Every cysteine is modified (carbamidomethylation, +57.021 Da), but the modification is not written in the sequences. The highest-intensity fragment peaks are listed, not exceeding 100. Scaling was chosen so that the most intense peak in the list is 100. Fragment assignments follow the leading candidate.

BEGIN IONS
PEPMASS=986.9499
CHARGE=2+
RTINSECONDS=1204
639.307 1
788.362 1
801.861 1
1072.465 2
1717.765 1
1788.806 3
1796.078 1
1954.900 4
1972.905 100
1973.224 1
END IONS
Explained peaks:
639.307 → b8-H2O
788.362 → b9
801.861 → y14^2
1072.465 → y8
1717.765 → y15
1788.806 → y16
1972.905 → precursor
Ranked matches:
  LAADGAGTMLTYEDKECK, fairly high
Mods: only the fixed ones
Theoretical neutral mass: 1971.8918 Da
Matched intensity: 95%

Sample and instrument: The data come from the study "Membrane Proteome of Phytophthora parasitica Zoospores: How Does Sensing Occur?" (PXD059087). Origin (species): Phytophthora nicotianae. Protein digestion was performed with trypsin. Tandem mass spectra were obtained on timsTOF Pro.